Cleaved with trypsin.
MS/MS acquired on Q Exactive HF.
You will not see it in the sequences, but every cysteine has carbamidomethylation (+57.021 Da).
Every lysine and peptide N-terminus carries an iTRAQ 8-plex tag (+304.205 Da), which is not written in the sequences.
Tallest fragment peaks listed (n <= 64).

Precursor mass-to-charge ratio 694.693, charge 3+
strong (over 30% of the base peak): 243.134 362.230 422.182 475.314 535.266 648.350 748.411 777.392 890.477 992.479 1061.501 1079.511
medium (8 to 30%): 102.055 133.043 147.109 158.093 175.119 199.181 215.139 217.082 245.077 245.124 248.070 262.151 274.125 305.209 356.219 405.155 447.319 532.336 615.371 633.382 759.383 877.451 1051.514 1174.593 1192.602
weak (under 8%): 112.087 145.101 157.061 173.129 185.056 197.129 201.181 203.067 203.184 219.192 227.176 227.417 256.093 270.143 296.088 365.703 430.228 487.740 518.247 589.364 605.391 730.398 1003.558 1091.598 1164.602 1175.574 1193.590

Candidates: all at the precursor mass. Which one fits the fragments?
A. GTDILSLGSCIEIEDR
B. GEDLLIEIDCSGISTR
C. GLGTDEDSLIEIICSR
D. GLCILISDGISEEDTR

C, i.e. GLGTDEDSLIEIICSR. Matched b and y ions: 2 for A, 2 for B, 17 for C and 3 for D.

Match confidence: very strong
What each peak is: 102.055 is immonium E, 112.087 is immonium R-NH3, 133.043 is immonium C(cam), 158.093 is y1-NH3+, 175.119 is y1+, 185.056 is internal DS-H2O, 199.181 is internal LI-CO, 203.067 is internal DS, 215.139 is internal IE-CO, 217.082 is internal TD, 227.176 is internal LI, 243.134 is internal IE, 245.077 is internal DE, 245.124 is y2-NH3+, 248.070 is internal CS, 262.151 is y2+, 305.209 is tag ion, 356.219 is internal LIE, 362.230 is b1+, 405.155 is y3-NH3+, 422.182 is y3+, 447.319 is a2+, 475.314 is b2+, 518.247 is y4-NH3+, 532.336 is b3+, 535.266 is y4+, 605.391 is a4+, 615.371 is b4-H2O+, 633.382 is b4+, 648.350 is y5+, 730.398 is b5-H2O+, 748.411 is b5+, 759.383 is y6-H2O+, 777.392 is y6+, 877.451 is b6+, 890.477 is y7+, 992.479 is b7+, 1003.558 is y8+, 1051.514 is a8+, 1061.501 is b8-H2O+, 1079.511 is b8+, 1164.602 is a9+, 1174.593 is b9-H2O+, 1192.602 is b9+